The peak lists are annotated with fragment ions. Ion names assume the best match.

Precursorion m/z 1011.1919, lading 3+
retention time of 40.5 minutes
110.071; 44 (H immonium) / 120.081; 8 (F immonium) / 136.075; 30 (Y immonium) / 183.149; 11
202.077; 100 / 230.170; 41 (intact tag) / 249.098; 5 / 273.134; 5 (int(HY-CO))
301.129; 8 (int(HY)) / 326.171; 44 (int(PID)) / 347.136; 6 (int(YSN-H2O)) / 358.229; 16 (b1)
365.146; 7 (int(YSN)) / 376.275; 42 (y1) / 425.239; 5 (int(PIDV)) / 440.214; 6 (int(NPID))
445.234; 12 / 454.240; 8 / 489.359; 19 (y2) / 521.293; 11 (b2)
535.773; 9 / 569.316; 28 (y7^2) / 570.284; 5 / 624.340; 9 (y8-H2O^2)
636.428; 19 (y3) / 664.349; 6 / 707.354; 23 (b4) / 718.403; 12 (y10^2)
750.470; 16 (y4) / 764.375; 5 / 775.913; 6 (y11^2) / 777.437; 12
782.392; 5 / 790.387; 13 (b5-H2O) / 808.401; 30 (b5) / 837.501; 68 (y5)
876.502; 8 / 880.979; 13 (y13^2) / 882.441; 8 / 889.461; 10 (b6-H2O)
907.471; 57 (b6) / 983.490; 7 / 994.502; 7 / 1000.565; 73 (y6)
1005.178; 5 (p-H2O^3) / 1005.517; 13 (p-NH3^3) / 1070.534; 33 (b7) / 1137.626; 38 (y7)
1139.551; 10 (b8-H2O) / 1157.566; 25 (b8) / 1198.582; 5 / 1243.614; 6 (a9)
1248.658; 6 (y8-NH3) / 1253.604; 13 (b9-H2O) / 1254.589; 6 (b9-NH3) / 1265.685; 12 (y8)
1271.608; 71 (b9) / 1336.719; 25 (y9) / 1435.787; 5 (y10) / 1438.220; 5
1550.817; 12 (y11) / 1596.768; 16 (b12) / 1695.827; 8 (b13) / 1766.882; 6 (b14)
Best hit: [TMT6plex]-QYGETVYSNPIDVAQHYSNFLK[TMT6plex], probability 0.99
Modifications: a TMT 6/10/11-plex tag on the N-terminus and a TMT 6/10/11-plex tag on K22 | Molecular formula: C133[13C]8H209N31[15N]2O41 | Calculated mass: 3030.5493 Da | Precursor error: +1.5 ppm | Bond coverage: 19 of 21 | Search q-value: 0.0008 | Neutral mass: 3030.554 Da | Order not shown by the fragments: G3-E4, P10-I11

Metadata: The specimen is from Chryseobacterium sp. P567. Experimental condition: strain: WX1; material: cells; time: 24 h; medium: doxycycline degradation medium. The sample was digested using trypsin. Instrument: Orbitrap Exploris 480, HCD.